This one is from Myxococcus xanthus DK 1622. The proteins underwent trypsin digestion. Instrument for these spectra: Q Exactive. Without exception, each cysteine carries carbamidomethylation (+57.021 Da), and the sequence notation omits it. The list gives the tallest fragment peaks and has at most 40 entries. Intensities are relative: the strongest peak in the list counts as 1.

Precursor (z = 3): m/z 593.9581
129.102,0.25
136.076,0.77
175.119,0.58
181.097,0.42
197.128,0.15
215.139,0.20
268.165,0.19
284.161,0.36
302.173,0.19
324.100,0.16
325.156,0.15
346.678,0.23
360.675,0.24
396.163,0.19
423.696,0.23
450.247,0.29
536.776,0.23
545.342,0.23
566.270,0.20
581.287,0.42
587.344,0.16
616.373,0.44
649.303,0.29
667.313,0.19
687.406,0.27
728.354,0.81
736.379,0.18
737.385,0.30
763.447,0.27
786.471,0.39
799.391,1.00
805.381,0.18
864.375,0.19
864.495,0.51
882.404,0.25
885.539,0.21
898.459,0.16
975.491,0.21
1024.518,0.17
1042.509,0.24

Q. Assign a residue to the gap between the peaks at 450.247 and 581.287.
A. Peak-to-peak difference 131.040; matches methionine (M), residue mass 131.040.

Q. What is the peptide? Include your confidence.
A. HSGNLGTAGSVAFMFQR [99%]

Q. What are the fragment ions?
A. 175.119 [y1], 450.247 [y3], 581.287 [y4], 728.354 [y5], 799.391 [y6], 898.459 [y7], 1042.509 [y9], 396.163 [b4], 566.270 [b6], 667.313 [b7], 882.404 [b10], 649.303 [b7-H2O], 325.156 [b7-H2O^2+], 360.675 [b8-H2O^2+]

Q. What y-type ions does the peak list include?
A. y1, y3, y4, y5, y6, y7 and y9.

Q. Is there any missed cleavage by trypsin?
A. None were missed.